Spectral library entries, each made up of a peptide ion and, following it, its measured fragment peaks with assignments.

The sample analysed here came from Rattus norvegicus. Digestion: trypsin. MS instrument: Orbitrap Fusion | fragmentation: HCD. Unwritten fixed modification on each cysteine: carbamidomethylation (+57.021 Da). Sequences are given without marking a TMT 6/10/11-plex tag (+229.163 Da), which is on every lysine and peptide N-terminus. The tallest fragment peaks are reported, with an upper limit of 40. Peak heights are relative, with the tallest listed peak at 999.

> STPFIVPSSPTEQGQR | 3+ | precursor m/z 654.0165
120.081 43 [immonium F]
136.076 82
157.097 85 [internal-PS-CO]
167.081 88 [internal-PS-H2O]
175.119 154 [y1]
185.092 66 [internal-PS]
230.170 438 [tag ion]
244.157 61
248.181 121
254.113 92
317.203 103 [b1]
343.254 36
360.199 44 [y3]
374.224 48
376.277 104
390.256 69 [a2]
400.240 64 [b2-H2O]
403.212 38
408.204 38 [y7++]
418.250 458 [b2]
442.715 35 [y8-H2O++]
456.209 36 [internal-PTEQ]
471.231 37 [y4-NH3]
471.277 56
472.297 44
488.258 144 [y4]
588.355 42
617.300 76 [y5]
622.386 34
634.377 395 [a4]
662.372 999 [b4]
718.348 80 [y6]
747.461 292 [a5]
775.456 414 [b5]
815.401 268 [y7]
874.525 74 [b6]
902.433 120 [y8]
989.465 202 [y9]
1068.507 57 [y10-H2O]
1086.518 477 [y10]
Match probability: 99%